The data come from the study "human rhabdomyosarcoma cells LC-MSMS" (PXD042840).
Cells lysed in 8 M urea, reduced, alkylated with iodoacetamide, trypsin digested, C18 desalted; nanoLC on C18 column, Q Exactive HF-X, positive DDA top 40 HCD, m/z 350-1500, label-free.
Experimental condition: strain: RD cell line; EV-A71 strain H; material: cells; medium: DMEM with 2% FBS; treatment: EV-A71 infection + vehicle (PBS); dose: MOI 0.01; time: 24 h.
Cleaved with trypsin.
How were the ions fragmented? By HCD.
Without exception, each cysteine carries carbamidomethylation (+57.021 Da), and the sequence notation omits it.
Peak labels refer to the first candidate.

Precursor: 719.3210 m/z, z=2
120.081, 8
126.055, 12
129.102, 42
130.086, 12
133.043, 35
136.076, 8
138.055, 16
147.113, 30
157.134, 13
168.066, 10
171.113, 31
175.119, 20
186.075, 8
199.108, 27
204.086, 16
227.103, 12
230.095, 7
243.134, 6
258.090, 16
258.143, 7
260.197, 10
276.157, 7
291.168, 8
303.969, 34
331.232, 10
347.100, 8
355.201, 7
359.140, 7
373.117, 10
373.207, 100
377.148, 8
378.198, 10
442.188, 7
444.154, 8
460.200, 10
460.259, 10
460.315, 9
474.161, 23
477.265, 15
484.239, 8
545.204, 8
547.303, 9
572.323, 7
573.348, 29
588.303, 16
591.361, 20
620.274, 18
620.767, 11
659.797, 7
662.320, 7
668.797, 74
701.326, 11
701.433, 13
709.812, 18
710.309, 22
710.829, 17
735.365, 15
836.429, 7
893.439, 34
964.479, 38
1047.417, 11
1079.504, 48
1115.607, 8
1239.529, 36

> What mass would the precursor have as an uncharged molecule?
In daltons, 1436.627, from (m/z − 1.00728) × 2.

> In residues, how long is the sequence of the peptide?
Residues: 13.

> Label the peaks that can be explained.
  147.113 y1
  276.157 y2
  373.207 y3
  588.303 y5
  735.365 y6
  836.429 y7
  893.439 y8
  964.479 y9
  1079.504 y10
  1239.529 y11
  620.274 y11 2+
  668.797 y12 2+
  199.108 b2
  359.140 b3
  474.161 b4
  545.204 b5
  129.102 y1-H2O
  130.086 y1-NH3
  258.143 y2-H2O
  355.201 y3-H2O
  484.239 y4-NH3
  659.797 y12-H2O 2+
  1047.417 b10-H2O
  171.113 a2
  710.309 parent-H2O 2+
  227.103 internal PE
  230.095 internal PC-CO
  258.090 internal PC
  347.100 internal CN[Deamidated]A
  373.117 internal PCN[Deamidated]
  444.154 internal PCN[Deamidated]A
  120.081 imm(F)
  133.043 imm(C(cam))

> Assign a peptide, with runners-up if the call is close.
TPCN[Deamidated]AGTFSQPEK
Estimated confidence: 99%

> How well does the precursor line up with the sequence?
Calc. m/z 719.3194, error +2.3 ppm.

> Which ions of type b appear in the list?
b2, b3, b4 and b5.

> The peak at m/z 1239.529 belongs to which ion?
m/z 1239.529, ion y11, the last 11 residues (CNAGTFSQPEK), charge 1+.

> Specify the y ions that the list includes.
y1, y2, y3, y5, y6, y7, y8, y9, y10, y11 and y12.